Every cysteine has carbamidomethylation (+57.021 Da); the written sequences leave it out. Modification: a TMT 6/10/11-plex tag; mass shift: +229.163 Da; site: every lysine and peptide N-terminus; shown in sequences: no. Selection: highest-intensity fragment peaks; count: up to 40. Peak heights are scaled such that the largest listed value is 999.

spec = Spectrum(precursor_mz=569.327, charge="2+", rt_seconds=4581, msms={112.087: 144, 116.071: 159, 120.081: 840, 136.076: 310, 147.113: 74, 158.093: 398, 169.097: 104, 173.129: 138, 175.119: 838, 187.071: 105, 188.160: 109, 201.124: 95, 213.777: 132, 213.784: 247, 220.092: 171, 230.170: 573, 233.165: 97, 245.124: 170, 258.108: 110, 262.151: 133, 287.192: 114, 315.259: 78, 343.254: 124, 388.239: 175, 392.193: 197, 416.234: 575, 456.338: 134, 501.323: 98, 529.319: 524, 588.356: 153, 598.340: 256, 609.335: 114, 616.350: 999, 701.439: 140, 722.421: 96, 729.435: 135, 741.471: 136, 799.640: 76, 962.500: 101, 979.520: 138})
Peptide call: GEISIFSR
Posterior probability: 99%
Mods: only the fixed ones
Matched intensity: 74%
Bond coverage: 7 of 7
Protein match: DNA ligase 1 (DNAlig1, Q9W1H4)
Position in protein: 409-416
Annotation:
ion	m/z
imm. R-NH3	112.087
imm. F	120.081
y1-NH3	158.093
internal-IS-CO	173.129
y1	175.119
internal-IS	201.124
cleaved tag	230.170
y2-NH3	245.124
y2	262.151
b1	287.192
a2	388.239
y3-NH3	392.193
b2	416.234
a3	501.323
b3	529.319
a4	588.356
b4-H2O	598.340
y5	609.335
b4	616.350
a5	701.439
y6	722.421
b5	729.435

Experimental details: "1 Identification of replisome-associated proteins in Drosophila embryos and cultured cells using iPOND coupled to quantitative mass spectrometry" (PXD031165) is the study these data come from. The specimen is from Drosophila melanogaster. Experimental condition: material: whole embryos; time: 3-5 h after egg laying (post-MZT); extract: iPOND streptavidin pull-down of EdU-labelled nascent chromatin; multiplexed conditions: EdU pulse and thymidine chase replicates. Proteins were subjected to digestion with trypsin. Which fragmentation method? HCD.